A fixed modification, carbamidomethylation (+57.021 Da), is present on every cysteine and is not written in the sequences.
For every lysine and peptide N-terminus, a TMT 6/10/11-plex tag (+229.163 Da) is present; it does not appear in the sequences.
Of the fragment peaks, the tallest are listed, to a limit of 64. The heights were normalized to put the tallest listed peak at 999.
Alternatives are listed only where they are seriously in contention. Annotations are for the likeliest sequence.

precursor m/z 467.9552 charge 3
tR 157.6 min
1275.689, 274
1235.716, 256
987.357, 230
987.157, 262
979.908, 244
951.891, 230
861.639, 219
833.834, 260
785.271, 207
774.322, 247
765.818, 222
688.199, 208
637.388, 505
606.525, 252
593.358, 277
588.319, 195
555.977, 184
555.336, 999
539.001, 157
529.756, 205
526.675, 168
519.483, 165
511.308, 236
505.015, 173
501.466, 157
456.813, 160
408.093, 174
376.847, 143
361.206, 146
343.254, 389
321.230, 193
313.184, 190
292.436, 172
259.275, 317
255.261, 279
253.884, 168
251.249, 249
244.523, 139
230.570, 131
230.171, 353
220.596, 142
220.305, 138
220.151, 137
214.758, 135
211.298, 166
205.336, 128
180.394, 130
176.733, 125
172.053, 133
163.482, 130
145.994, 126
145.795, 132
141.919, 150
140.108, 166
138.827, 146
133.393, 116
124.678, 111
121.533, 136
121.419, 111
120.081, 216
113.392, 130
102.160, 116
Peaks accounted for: 637.388 [y3 +NFK] | 343.254 [b1 +L] | 555.336 [b3 +PD] | 120.081 [imm(F)] | 230.171 [whole tag]
Top candidate: LPDLPNFK
Assignment confidence: moderate
Precursor neutral mass: 1400.844 Da

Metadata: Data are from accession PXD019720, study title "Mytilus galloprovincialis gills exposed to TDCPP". The analysed material came from Mytilus galloprovincialis. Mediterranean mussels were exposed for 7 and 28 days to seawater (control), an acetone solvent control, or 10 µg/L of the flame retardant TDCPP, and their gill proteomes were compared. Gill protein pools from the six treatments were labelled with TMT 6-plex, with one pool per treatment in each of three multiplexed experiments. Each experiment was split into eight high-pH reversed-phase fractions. Recorded for this sample: run type: fraction series; material: gills; mixed conditions: control, solvent control (acetone) and TDCPP 10 µg/L at 7 and 28 days; extract: high pH reversed-phase peptide fraction; fraction: fraction 7. Protein digestion was performed with trypsin. Spectra were acquired on LTQ Orbitrap Elite.